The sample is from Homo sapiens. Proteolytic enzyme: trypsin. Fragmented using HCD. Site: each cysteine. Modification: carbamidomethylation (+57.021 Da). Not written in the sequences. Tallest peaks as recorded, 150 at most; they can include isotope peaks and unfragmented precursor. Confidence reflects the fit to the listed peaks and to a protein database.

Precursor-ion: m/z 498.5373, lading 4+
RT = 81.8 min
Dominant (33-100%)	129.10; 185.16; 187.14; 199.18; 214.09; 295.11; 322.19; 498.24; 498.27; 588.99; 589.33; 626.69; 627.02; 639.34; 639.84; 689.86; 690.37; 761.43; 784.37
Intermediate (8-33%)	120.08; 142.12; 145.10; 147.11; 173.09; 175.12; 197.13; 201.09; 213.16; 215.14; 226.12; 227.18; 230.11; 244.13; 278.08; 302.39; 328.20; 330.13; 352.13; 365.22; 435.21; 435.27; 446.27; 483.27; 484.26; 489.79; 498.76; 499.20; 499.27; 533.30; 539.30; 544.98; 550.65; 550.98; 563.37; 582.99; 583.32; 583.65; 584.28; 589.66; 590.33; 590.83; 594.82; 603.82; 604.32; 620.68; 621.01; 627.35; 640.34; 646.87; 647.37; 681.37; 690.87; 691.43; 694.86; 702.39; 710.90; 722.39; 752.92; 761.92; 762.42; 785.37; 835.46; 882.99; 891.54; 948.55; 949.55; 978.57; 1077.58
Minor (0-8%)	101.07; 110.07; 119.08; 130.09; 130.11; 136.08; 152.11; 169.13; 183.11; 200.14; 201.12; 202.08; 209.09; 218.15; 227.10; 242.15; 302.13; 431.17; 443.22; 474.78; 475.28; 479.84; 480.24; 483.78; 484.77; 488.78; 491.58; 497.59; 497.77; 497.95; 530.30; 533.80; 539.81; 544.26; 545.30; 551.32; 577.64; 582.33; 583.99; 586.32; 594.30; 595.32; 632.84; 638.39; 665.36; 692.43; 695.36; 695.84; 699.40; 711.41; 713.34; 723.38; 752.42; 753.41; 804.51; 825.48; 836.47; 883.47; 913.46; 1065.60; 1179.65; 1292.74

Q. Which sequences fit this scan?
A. IIDKTQLNSSSLQKLFR
Reliability: 99%
Alternative assignments: -

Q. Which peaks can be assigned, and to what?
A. 175.12 [y1]; 322.19 [y2]; 435.27 [y3]; 563.37 [y4]; 691.43 [y5]; 804.51 [y6]; 891.54 [y7]; 446.27 [y7^2]; 978.57 [y8]; 489.79 [y8^2]; 1065.60 [y9]; 533.30 [y9^2]; 1179.65 [y10]; 1292.74 [y11]; 646.87 [y11^2]; 710.90 [y12^2]; 761.43 [y13^2]; 825.48 [y14^2]; 550.65 [y14^3]; 882.99 [y15^2]; 588.99 [y15^3]; 626.69 [y16^3]; 227.18 [b2]; 699.40 [b6]; 702.39 [y12-NH3^2]; 752.42 [y13-H2O^2]; 752.92 [y13-NH3^2]; 199.18 [a2]; 101.07 [Imm-Q]; 120.08 [Imm-F]; 533.80 [y9^2+i]; 550.98 [y14^3+i]; 551.32 [y14^3+2i]; 589.33 [y15^3+i]; 589.66 [y15^3+2i]; 627.02 [y16^3+i]; 627.35 [y16^3+2i]; 647.37 [y11^2+i]; 692.43 [y5+i]; 711.41 [y12^2+i]; 761.92 [y13^2+i]; 762.42 [y13^2+2i]
Probably co-isolated: LTAEELLNKDFAK, charge 3, m/z 497.94; its peaks: 147.11 [y1]; 215.14 [b2]; 218.15 [y2]; 365.22 [y3]; 544.26 [b5]; 722.39 [y6]; 948.55 [y8]